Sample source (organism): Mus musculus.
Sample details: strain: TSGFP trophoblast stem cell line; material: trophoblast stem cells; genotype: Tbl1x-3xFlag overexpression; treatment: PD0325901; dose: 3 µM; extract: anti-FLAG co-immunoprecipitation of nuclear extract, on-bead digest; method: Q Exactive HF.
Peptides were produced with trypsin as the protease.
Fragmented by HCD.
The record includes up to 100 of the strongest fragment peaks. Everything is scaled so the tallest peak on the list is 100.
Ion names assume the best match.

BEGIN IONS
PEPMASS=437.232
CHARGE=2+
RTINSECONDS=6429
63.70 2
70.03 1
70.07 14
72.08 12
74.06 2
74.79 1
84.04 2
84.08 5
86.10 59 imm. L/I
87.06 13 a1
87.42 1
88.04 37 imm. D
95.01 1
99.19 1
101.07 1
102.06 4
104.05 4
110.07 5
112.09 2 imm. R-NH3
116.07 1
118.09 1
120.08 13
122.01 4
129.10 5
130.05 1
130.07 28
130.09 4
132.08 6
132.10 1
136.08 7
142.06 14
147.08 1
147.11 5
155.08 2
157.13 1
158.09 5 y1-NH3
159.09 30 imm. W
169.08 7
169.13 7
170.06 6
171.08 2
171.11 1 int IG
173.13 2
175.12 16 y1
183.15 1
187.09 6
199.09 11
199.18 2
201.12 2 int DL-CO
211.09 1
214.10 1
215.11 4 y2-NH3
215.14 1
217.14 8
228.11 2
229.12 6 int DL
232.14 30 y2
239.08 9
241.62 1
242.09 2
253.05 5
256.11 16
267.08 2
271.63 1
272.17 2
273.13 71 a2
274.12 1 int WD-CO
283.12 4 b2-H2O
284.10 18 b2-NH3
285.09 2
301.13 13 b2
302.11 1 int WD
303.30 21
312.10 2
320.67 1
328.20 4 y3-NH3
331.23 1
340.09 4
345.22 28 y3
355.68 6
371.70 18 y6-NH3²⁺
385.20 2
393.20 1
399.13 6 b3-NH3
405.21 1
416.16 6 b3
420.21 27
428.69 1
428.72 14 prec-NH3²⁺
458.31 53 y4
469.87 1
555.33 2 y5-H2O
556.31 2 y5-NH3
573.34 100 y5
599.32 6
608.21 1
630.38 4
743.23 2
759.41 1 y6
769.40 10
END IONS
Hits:
1) NWDLIGR - 0.99
Chemical formula: C39H60N12O11 | Calculated monoisotopic mass: 872.4505 Da | Explained intensity: 62% | Cleavages seen: 6 of 6 | Species: Mus musculus | Measured neutral mass: 872.449 Da | Specificity: one end was not made by the enzyme | Residues the ladder does not order: none